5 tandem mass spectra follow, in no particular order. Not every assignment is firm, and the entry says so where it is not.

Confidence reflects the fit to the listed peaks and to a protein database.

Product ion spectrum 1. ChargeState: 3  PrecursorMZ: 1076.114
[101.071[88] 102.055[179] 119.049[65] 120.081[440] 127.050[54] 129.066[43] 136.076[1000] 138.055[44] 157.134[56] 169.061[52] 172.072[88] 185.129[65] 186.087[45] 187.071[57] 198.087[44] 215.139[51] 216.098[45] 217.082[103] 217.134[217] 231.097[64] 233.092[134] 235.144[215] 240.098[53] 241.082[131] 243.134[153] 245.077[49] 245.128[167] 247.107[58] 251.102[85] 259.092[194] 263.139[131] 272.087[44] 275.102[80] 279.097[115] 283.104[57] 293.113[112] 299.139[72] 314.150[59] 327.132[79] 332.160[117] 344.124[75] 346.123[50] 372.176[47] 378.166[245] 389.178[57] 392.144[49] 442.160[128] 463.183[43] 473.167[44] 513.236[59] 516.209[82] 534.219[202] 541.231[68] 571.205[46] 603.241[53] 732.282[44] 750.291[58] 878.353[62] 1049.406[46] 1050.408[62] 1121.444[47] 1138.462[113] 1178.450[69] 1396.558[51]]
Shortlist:
  VYDYYETDEFAIEEYSAPFSSDSEQGNA	highly likely
Fragment ions:
  389.178 y(4)
  1138.462 y(11)
  263.139 b(2)
  378.166 b(3)
  541.231 b(4)
  1049.406 b(8)
  1178.450 b(9)
  1396.558 b(11)
  186.087 y(2)-H2O
  187.071 y(2)-NH3
  1121.444 y(11)-NH3
  245.128 b(2)-H2O
  235.144 a(2)
  513.236 a(4)
  157.134 int. AI-CO
  172.072 int. GN
  185.129 int. AI
  215.139 int. IE-CO
  217.082 int. TD
  231.097 int. ET
  233.092 int. YS-H2O
  241.082 int. EE-H2O
  243.134 int. IE
  245.077 int. DE
  251.102 int. YS
  259.092 int. EE
  275.102 int. YE-H2O
  279.097 int. YD
  293.113 int. YE
  299.139 int. YY-CO
  314.150 int. PFS-H2O
  327.132 int. YY
  332.160 int. PFS
  346.123 int. ETD
  372.176 int. IEE
  392.144 int. DEF
  442.160 int. YDY
  463.183 int. DEFA
  534.219 int. PFSSD
  571.205 int. DYYE
  101.071 imm Q
  102.055 imm E
  120.081 imm F
  136.076 imm Y

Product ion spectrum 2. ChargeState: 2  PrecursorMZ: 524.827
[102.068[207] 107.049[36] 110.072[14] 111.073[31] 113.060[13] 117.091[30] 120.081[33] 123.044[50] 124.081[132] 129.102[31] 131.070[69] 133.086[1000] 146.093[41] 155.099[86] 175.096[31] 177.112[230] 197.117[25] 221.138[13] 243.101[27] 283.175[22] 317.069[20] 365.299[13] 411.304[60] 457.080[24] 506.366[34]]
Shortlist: no reliable match

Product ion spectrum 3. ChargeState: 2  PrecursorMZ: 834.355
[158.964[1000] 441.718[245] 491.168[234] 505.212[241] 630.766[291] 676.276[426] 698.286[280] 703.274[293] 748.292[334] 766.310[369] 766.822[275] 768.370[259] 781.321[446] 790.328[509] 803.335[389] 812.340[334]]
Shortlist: none found

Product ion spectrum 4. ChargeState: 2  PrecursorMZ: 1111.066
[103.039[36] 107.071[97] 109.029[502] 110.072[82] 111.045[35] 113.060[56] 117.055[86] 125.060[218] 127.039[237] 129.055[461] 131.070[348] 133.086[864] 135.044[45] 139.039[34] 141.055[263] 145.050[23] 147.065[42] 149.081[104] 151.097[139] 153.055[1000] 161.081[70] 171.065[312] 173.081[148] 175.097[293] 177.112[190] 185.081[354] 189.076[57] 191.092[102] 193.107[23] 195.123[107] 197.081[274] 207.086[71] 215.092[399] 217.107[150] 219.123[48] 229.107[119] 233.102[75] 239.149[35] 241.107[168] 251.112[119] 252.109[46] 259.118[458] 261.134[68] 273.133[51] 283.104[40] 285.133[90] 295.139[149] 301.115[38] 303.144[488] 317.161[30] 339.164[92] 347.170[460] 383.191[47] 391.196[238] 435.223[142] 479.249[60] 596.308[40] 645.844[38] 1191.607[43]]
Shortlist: not identified

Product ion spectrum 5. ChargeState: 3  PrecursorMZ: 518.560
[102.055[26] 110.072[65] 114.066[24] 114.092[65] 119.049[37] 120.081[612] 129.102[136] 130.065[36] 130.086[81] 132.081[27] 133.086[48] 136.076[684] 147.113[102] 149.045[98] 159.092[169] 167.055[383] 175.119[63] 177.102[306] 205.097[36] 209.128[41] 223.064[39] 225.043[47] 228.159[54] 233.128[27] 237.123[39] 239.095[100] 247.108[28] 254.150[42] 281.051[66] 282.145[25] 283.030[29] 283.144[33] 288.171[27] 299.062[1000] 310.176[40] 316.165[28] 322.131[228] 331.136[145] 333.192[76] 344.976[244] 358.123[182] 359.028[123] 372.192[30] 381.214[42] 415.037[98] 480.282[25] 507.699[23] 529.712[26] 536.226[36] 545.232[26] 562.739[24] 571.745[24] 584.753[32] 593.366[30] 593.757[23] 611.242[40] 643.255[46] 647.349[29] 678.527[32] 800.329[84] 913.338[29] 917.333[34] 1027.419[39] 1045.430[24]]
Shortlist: no peptide assigned

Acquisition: Species: Rattus norvegicus. Digestion enzyme: trypsin.